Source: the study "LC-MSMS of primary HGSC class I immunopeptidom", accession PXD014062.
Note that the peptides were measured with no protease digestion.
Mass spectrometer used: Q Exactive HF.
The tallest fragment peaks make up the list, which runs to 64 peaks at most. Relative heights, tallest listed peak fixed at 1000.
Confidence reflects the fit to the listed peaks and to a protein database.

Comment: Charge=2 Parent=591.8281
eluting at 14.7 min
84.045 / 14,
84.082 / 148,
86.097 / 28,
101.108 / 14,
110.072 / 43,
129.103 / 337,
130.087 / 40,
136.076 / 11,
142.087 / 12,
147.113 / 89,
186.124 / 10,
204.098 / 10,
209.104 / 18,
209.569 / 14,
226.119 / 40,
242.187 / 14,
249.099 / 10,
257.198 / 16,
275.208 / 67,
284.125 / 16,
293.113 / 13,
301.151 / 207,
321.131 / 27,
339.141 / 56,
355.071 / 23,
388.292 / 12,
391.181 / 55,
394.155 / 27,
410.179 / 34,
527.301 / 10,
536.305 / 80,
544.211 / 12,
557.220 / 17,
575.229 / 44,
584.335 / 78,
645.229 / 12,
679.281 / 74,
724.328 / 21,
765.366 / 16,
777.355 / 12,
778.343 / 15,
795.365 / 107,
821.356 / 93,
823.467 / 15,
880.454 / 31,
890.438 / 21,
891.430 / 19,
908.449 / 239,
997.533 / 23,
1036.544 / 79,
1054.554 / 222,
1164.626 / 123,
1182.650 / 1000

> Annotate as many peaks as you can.
147.11,y1 +K
275.21,y2 +K
388.29,y3 +I
823.47,y7
997.53,y9 +SS
1054.55,y10 +G
186.12,b2 +KG
724.33,b7
795.37,b8 +A
908.45,b9 +I
1036.54,b10 +K
129.10,y1-H2O
130.09,y1-NH3
257.20,y2-H2O
777.36,b8-H2O
778.34,b8-NH3
890.44,b9-H2O
891.43,b9-NH3
101.11,a1
880.45,a9
1182.65,precursor
84.08,immonium K-NH3
86.10,immonium L/I
136.08,immonium Y

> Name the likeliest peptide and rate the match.
KGSSNSYAIKK
Match confidence: high, 99%